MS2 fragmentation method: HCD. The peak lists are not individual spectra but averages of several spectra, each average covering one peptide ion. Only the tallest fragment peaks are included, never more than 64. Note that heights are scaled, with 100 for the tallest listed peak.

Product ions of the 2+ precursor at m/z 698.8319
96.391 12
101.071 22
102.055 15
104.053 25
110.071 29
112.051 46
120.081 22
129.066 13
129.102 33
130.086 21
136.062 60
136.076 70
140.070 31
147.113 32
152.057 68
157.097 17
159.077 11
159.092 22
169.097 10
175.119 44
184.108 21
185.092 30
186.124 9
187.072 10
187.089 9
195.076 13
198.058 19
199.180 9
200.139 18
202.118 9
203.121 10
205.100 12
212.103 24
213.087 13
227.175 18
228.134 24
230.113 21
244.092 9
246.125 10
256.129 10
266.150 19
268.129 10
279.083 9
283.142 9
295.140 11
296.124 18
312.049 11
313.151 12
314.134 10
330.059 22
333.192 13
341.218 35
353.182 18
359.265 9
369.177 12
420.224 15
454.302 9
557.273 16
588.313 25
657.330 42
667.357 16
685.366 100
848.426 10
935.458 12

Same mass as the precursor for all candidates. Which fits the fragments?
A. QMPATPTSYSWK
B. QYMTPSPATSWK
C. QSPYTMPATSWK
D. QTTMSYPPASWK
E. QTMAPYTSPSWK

D fits best. Count the b and y ions that match: 3 for A, 3 for B, 4 for C, 8 for D and 5 for E.

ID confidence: 99%
Peaks accounted for:
a1	101.071
immonium M	104.053
y1-H2O	129.102
y1-NH3	130.086
immonium Y	136.076
y1	147.113
immonium W	159.092
a2	202.118
b2-H2O	212.103
b2-NH3	213.087
b2	230.113
PAS internal	256.129
PPA internal	266.150
b3-H2O	313.151
b3-NH3	314.134
y2	333.192
PPAS internal	353.182
y3	420.224
y5	588.313
y6-H2O	667.357
y6	685.366
y7	848.426
y8	935.458